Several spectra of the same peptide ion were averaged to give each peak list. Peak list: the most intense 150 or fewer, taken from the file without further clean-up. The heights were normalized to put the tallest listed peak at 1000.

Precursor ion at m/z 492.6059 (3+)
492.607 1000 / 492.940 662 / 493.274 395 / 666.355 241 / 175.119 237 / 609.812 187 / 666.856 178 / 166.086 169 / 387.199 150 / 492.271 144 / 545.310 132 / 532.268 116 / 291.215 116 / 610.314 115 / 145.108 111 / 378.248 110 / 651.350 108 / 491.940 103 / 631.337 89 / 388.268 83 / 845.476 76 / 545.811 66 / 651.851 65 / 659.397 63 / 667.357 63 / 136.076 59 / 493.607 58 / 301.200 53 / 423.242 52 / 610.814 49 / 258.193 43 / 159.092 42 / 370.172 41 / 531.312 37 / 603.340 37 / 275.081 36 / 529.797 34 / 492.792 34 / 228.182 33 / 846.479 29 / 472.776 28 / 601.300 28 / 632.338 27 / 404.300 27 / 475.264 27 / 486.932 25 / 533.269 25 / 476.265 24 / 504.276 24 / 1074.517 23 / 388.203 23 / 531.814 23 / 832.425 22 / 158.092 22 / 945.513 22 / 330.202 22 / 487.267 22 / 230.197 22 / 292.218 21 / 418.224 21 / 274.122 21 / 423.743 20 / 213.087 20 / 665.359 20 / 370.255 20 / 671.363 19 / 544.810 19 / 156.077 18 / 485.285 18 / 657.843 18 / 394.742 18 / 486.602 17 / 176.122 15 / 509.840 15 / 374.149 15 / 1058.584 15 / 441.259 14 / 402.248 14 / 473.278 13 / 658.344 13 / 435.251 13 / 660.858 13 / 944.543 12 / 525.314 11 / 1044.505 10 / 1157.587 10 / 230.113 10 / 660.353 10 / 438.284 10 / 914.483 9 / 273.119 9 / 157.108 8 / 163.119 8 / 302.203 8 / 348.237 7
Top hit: (itraq4)-IC(cam)NVWK(itraq4)PDR (prob. 99%)
Molecular formula: C60[13C]6H106N18[15N]2O16S | Calculated monoisotopic mass: 1474.7958 Da | Share of listed intensity explained: 70% | Residues whose order the peaks leave open: P7-D8
Ion assignments: {"175.119": "y1+", "387.199": "y3+", "659.397": "y4+", "330.202": "y4++", "845.476": "y5+", "423.242": "y5++", "944.543": "y6+", "472.776": "y6++", "1058.584": "y7+", "529.797": "y7++", "609.812": "y8++", "258.193": "b1+", "418.224": "b2+", "532.268": "b3+", "631.337": "b4+", "545.310": "b6++", "651.350": "b8++", "157.108": "y1-H2O+", "158.092": "y1-NH3+", "273.119": "y2-NH3+", "370.172": "y3-NH3+", "601.300": "y8-NH3++", "230.197": "a1+", "504.276": "a3+", "603.340": "a4+", "486.602": "precursor-H2O+++", "486.932": "precursor-NH3+++", "492.607": "precursor+++", "213.087": "int PD", "275.081": "int C(cam)N", "370.255": "int K(itraq4)P", "374.149": "int C(cam)NV", "485.285": "int K(itraq4)PD", "671.363": "int WK(itraq4)PD", "159.092": "imm. W", "145.108": "tag ion", "176.122": "y1+ iso1", "388.203": "y3+ iso1", "423.743": "y5++ iso1", "473.278": "y6++ iso1", "487.267": "precursor-NH3+++ iso1", "492.940": "precursor+++ iso1", "493.274": "precursor+++ iso2", "493.607": "precursor+++ iso3", "533.269": "b3+ iso1", "545.811": "b6++ iso1", "610.314": "y8++ iso1", "610.814": "y8++ iso2", "632.338": "b4+ iso1", "651.851": "b8++ iso1", "846.479": "y5+ iso1"}

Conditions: The sample comes from Plasmodium falciparum. Fragmentation was done with HCD.